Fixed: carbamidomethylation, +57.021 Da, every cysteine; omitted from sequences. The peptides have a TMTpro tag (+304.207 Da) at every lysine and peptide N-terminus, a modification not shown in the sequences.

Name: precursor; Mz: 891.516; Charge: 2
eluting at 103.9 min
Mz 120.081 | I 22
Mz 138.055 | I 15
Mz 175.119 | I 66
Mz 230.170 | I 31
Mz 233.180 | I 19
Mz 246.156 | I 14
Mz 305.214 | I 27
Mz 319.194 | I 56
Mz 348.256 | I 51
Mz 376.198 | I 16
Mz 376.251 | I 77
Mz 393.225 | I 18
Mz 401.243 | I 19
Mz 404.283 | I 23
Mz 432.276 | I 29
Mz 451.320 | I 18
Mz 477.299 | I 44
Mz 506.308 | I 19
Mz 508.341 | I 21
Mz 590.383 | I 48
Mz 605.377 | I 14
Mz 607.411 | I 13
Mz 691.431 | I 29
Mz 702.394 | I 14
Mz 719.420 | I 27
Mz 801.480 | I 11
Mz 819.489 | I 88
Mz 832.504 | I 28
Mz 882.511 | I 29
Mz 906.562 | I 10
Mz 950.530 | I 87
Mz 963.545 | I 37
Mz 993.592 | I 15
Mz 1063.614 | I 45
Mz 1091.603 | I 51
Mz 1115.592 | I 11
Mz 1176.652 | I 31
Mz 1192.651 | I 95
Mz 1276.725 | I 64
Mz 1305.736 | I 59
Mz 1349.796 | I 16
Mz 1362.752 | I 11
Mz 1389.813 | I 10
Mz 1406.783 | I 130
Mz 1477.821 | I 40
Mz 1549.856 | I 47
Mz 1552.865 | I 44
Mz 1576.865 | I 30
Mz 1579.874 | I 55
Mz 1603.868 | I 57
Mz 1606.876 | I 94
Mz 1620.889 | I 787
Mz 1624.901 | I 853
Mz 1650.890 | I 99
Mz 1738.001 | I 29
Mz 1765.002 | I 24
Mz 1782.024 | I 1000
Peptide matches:
1) ATLTQMLNVIFAR (confident, 99%)
Mods: only the fixed ones
Elemental formula: C74[13C]7H137N19[15N]2O21S
Calculated monoisotopic mass: 1781.0194 Da
Intensity explained: 47%
Cleavages seen: 12 of 12
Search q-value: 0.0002
Neutral mass: 1781.017 Da
Assignments:
  175.119 y1
  246.156 y2
  393.225 y3
  506.308 y4
  605.377 y5
  719.420 y6
  832.504 y7
  963.545 y8
  1091.603 y9
  1192.651 y10
  1305.736 y11
  1406.783 y12
  376.251 b1
  477.299 b2
  590.383 b3
  691.431 b4
  819.489 b5
  950.530 b6
  1063.614 b7
  1276.725 b9
  1389.813 b10
  376.198 y3-NH3
  702.394 y6-NH3
  801.480 b5-H2O
  348.256 a1
  882.511 parent-H2O(2+)
  1782.024 parent
  120.081 F immonium
  305.214 cleaved tag

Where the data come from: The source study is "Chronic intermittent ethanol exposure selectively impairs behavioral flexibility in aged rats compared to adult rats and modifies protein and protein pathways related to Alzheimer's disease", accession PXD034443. Species: Rattus norvegicus. Young adult (8 weeks) and aged (70 weeks) rats received ethanol or water by gavage every other day ten times, then were tested for spatial memory and behavioral flexibility. Hippocampal proteomes and phosphoproteomes were compared between ethanol- and water-treated rats within each age group using TMTpro multiplexing, with one plex per age group fractionated into many runs. The digestion used trypsin. MS instrument: Q Exactive HF.